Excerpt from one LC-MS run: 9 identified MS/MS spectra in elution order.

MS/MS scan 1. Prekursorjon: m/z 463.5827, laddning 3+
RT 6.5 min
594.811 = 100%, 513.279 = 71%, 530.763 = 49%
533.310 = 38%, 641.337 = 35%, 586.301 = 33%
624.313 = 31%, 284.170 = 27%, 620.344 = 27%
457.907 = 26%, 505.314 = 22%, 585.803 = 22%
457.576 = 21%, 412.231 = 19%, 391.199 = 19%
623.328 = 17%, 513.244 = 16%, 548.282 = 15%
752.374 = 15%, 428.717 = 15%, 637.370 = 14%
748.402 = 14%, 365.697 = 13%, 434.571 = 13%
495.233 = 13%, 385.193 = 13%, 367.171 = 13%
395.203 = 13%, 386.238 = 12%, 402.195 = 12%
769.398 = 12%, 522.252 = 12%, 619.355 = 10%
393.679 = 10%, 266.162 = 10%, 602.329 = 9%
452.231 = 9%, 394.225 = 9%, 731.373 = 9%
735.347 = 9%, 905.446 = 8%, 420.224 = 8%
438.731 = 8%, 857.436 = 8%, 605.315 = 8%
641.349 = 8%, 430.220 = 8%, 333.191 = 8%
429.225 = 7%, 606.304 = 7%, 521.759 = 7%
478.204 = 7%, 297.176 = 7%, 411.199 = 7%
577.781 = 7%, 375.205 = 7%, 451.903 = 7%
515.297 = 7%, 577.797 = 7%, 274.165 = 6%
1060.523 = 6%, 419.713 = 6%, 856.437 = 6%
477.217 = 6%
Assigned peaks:
284.17 → y2 +HK
412.23 → y3 +Q
513.28 → y4 +T
641.34 → y5 +Q
769.40 → y6 +Q
856.44 → y7 +S
428.72 → y7²⁺
1060.52 → y9 +GF
530.76 → y9²⁺
594.81 → y10²⁺ +K
434.57 → y11³⁺ +L
386.24 → b4
533.31 → b5 +F
620.34 → b6 +S
748.40 → b7 +Q
438.73 → b8²⁺ +Q
266.16 → y2-H2O
395.20 → y3-NH3
623.33 → y5-H2O
624.31 → y5-NH3
752.37 → y6-NH3
419.71 → y7-H2O²⁺
521.76 → y9-H2O²⁺
522.25 → y9-NH3²⁺
585.80 → y10-H2O²⁺
586.30 → y10-NH3²⁺
515.30 → b5-H2O
602.33 → b6-H2O
731.37 → b7-NH3
365.70 → b7-H2O²⁺
430.22 → b8-NH3²⁺
505.31 → a5
457.58 → precursor-H2O³⁺
457.91 → precursor-NH3³⁺
333.19 → int. KGF
367.17 → int. TQH
420.22 → int. KGFS
495.23 → int. QTQH
Putative IDs:
1) SLKGFSQQTQHK: 99%
Order not shown by the fragments: H11-K12

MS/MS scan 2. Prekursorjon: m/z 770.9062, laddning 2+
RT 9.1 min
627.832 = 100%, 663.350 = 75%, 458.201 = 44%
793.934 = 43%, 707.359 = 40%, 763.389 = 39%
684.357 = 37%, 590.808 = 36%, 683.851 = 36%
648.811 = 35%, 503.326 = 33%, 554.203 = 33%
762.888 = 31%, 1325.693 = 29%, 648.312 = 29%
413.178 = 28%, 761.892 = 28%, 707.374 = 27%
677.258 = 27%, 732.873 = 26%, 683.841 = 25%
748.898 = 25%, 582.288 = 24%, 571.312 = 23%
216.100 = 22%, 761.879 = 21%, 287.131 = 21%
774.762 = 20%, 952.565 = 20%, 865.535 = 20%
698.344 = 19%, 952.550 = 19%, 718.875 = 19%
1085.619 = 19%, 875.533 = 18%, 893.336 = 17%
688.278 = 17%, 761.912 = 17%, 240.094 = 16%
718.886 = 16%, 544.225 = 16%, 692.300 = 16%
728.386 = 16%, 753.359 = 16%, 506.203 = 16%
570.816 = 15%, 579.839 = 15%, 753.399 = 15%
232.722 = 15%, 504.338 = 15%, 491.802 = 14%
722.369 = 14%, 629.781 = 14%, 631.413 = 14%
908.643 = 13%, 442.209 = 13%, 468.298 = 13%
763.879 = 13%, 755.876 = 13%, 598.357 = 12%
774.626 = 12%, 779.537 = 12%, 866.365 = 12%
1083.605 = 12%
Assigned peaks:
503.33 → y4
631.41 → y5 +K
865.54 → y7 +SF
952.57 → y8 +S
1083.61 → y9 +M
570.82 → y10²⁺ +G
627.83 → y12²⁺ +GG
1325.69 → y13 +A
663.35 → y13²⁺
216.10 → b2 +SQ
287.13 → b3 +A
458.20 → b6 +GGG
648.31 → b13²⁺
590.81 → y11-NH3²⁺
718.88 → y14-NH3²⁺
893.34 → b10-NH3
761.89 → precursor-H2O²⁺
648.81 → b13²⁺ 13C
Putative IDs:
1) SQAGGGMSSFKTRVK: 90%
Order not shown by the fragments: S1-Q2, S9-F10, T12-R13, V14-K15

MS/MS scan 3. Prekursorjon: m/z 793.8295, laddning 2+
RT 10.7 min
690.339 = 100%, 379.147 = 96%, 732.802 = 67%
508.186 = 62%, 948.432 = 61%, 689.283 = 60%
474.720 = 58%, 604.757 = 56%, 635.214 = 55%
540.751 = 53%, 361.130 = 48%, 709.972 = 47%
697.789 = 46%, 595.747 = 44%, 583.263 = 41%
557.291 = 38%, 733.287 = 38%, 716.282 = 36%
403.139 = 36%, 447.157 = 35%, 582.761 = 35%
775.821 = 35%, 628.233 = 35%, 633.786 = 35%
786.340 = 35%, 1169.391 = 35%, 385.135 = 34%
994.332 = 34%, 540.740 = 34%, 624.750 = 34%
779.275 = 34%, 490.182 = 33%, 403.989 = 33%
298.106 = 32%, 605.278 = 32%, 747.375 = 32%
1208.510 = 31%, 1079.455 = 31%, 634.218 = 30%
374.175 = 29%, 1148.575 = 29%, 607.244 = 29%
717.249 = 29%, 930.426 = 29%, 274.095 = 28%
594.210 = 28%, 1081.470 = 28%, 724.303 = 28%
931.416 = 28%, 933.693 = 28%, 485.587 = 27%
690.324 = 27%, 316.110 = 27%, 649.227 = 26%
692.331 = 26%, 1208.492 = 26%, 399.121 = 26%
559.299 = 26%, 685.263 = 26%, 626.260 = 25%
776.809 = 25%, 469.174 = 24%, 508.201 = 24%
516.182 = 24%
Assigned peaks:
379.15 → y4
508.19 → y5 +E
690.32 → b7
948.43 → b10 +GSN
1079.46 → b11 +M
1208.51 → b12 +E
361.13 → y4-H2O
490.18 → y5-H2O
994.33 → y10-H2O
1169.39 → y12-NH3
557.29 → b6-H2O
930.43 → b10-H2O
931.42 → b10-NH3
447.16 → int. MEGE
Putative IDs:
1) IISSSSDGSNMEGESS: 90%
Order not shown by the fragments: I1-D7, G8-N10, G13-S16

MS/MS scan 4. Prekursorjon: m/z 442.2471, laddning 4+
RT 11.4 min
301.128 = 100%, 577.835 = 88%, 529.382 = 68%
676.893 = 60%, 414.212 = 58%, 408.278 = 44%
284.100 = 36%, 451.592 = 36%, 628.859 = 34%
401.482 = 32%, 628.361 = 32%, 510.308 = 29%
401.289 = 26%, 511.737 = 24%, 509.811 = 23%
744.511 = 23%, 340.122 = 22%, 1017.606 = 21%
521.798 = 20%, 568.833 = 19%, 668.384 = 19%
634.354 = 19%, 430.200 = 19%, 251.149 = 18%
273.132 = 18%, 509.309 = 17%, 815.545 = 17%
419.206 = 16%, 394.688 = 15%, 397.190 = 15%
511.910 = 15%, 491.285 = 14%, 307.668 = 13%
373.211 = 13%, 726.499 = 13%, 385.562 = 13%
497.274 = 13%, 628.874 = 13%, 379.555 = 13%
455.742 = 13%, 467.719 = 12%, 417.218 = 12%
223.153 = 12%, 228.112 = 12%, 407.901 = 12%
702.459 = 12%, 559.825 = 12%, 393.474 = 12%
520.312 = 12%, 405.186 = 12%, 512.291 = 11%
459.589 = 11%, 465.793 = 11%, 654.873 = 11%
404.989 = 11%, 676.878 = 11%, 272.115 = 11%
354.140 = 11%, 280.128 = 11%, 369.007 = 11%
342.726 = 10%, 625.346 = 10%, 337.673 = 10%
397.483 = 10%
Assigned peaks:
401.29 → y3 +RLI
529.38 → y4 +K
744.51 → y6 +SK
815.55 → y7 +A
408.28 → y7²⁺
465.79 → y8²⁺ +D
1017.61 → y9 +S
509.31 → y9²⁺
577.84 → y10²⁺ +H
385.56 → y10³⁺
628.36 → y11²⁺ +T
676.89 → y12²⁺ +P
451.59 → y12³⁺
401.48 → y14⁴⁺ +HI
301.13 → b2 +YH
414.21 → b3 +I
511.74 → b9²⁺
726.50 → y6-H2O
568.83 → y10-H2O²⁺
668.38 → y12-NH3²⁺
273.13 → a2
251.15 → int. HI
628.86 → y11²⁺ 13C
Putative IDs:
1) YHIPTHSDASKKRLI: 99%
Order not shown by the fragments: S10-K11, R13-I15

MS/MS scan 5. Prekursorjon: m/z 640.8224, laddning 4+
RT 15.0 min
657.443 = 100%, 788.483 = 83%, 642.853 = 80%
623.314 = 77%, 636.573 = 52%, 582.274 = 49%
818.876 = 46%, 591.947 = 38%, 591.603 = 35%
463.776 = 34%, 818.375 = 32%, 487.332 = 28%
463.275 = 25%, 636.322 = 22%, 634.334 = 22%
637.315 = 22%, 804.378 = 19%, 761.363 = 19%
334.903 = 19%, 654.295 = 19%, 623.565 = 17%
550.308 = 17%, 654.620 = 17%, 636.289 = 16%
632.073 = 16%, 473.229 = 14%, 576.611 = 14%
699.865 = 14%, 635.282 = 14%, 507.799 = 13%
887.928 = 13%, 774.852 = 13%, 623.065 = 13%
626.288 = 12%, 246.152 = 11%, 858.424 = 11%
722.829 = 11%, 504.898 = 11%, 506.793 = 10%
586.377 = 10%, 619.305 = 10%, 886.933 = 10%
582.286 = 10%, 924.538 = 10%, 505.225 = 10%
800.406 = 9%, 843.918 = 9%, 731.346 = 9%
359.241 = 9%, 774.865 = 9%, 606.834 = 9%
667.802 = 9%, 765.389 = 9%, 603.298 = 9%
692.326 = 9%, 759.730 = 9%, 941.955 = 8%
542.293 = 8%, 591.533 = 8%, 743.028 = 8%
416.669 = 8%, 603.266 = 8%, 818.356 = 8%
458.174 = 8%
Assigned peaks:
246.15 → y2 +RA
359.24 → y3 +I
487.33 → y4 +K
657.44 → y6 +GI
788.48 → y7 +M
463.28 → y8²⁺ +H
506.79 → y9²⁺ +S
550.31 → y10²⁺ +S
699.87 → y13²⁺ +DPS
623.07 → y22⁴⁺
731.35 → b13²⁺
774.85 → b14²⁺ +S
818.38 → b15²⁺ +S
591.60 → b16³⁺ +H
635.28 → b17³⁺ +M
654.30 → b18³⁺ +G
941.96 → y18-H2O²⁺
858.42 → b7-NH3
473.23 → b8-NH3²⁺
722.83 → b13-NH3²⁺
636.32 → precursor-H2O⁴⁺
636.57 → precursor-NH3⁴⁺
818.88 → b15²⁺ 13C
Putative IDs:
1) ARERFSQSAEDPSSSHMGIKIRA: 90%
Order not shown by the fragments: R2-E10, D11-S13, R22-A23

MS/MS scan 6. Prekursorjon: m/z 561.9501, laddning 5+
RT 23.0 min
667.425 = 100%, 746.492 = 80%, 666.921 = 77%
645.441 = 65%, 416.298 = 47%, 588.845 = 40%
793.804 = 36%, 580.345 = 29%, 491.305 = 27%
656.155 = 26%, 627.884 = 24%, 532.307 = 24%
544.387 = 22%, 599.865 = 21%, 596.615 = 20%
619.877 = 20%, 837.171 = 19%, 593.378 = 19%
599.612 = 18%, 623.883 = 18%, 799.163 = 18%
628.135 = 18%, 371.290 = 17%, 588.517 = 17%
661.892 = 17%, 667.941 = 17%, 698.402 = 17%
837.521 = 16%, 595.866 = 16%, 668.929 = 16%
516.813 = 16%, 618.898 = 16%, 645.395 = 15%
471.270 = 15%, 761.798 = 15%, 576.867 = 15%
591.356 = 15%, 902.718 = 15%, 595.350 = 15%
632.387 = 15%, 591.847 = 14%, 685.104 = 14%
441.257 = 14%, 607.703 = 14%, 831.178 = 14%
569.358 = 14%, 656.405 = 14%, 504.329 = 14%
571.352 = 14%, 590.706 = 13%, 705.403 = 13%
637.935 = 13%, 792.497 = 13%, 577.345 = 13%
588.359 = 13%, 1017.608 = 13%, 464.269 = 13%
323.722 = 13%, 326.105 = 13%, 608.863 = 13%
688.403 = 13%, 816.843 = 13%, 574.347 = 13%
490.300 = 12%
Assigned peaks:
416.30 → y3 +KLR
544.39 → y4 +K
645.44 → y5 +T
746.49 → y6 +T
666.92 → y11²⁺
685.10 → y17³⁺
799.16 → y20³⁺ +NNN
441.26 → b8²⁺
668.93 → b12²⁺
490.30 → int. KTFL
688.40 → int. PKTFLT
667.43 → y11²⁺ 13C
Putative IDs:
1) ALILNNNKLTKIHPKTFLTTKKLR: 90%
Order not shown by the fragments: A1-L4, L9-I12, P14-L18, K22-R24

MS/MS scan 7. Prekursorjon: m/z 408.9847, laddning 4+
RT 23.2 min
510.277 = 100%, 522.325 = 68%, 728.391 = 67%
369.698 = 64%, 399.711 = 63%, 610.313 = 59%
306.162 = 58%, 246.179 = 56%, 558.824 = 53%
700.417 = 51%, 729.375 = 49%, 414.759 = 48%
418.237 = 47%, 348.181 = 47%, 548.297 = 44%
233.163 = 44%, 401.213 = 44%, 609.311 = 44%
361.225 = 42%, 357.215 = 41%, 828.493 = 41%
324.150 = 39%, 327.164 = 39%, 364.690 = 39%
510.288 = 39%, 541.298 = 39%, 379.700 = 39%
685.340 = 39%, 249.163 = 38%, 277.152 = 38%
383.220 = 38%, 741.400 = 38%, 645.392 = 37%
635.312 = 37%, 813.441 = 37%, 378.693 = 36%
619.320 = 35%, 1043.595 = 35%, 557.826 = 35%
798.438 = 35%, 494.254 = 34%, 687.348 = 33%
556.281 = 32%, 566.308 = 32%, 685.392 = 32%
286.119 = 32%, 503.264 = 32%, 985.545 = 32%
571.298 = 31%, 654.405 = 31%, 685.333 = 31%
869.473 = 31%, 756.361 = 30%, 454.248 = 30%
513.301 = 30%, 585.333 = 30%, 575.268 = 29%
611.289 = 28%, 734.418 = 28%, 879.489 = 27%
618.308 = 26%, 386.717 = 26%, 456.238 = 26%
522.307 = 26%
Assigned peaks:
246.18 → y2 +VK
700.42 → y6
828.49 → y7 +K
414.76 → y7²⁺
1043.60 → y10 +GGT
522.31 → y10²⁺
557.83 → y11²⁺ +A
513.30 → y10-H2O²⁺
Putative IDs:
1) IELYAGGTKGHFLVK: 90%
Order not shown by the fragments: I1-Y4, G6-T8, G10-L13, V14-K15

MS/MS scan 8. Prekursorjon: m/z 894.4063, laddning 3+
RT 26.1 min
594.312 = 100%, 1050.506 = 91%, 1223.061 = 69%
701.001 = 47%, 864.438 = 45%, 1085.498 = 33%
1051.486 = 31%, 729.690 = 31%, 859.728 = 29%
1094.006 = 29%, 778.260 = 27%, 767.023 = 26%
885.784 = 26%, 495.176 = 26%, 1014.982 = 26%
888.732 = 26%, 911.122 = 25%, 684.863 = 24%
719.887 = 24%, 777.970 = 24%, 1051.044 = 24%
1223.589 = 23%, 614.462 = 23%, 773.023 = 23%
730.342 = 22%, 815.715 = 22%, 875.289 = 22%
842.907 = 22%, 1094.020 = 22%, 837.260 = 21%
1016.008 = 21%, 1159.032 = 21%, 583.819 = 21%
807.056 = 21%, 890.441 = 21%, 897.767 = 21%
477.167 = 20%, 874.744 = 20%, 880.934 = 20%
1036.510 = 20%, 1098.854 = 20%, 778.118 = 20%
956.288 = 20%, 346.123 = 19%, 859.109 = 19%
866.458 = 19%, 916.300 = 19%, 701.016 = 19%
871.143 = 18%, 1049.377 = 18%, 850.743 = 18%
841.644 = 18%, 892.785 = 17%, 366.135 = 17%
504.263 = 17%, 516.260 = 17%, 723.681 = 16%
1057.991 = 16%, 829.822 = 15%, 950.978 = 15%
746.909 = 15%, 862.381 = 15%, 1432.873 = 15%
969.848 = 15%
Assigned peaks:
366.14 → y3 +EMS
495.18 → y4 +E
516.26 → b9²⁺
594.31 → b10²⁺ +R
864.44 → b15²⁺
1014.98 → b18²⁺ +GDE
1050.51 → b19²⁺ +A
1094.02 → b20²⁺ +S
1223.06 → b22²⁺ +EE
477.17 → y4-H2O
1085.50 → b20-NH3²⁺
888.73 → precursor-NH3³⁺
346.12 → int. SEE
Putative IDs:
1) RSSEPEVFVRPQDSIGDEASEEMS: 90%
Order not shown by the fragments: R1-V9, P11-I15, G16-E18, M23-S24

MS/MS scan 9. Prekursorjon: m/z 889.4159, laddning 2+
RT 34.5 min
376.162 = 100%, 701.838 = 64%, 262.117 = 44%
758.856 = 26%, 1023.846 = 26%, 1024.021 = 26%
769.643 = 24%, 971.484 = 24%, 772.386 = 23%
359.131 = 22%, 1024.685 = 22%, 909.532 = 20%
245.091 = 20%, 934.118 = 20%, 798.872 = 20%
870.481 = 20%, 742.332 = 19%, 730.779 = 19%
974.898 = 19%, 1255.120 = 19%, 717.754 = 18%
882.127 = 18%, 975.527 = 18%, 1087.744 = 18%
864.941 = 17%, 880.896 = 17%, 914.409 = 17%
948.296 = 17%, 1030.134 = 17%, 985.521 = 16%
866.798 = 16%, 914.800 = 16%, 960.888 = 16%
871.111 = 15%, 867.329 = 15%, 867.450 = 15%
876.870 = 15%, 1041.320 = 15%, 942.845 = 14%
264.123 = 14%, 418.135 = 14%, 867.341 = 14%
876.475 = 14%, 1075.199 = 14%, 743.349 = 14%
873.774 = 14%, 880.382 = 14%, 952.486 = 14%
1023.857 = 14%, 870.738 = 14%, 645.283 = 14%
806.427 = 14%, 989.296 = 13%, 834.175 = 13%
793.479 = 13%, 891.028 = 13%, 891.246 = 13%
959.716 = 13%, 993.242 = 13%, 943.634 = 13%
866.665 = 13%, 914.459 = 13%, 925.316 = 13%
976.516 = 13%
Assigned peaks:
971.48 → y9
701.84 → y13²⁺
758.86 → y14²⁺ +N
262.12 → b2 +NF
376.16 → b3 +N
742.33 → b14²⁺
798.87 → b15²⁺ +L
245.09 → b2-NH3
359.13 → b3-NH3
880.90 → precursor-NH3²⁺
Putative IDs:
1) NFNPGNYFTKGGADLY: 90%
Order not shown by the fragments: N1-F2, P4-Y7, F8-D14

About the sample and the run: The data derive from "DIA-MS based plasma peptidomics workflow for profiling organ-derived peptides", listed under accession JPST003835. In terms of species, the sample is from Mus musculus. Sample conditions: material: muscle; extract: endogenous peptide extract. The experiment did not involve protease digestion of the sample. Mass spectrometer used: timsTOF HT.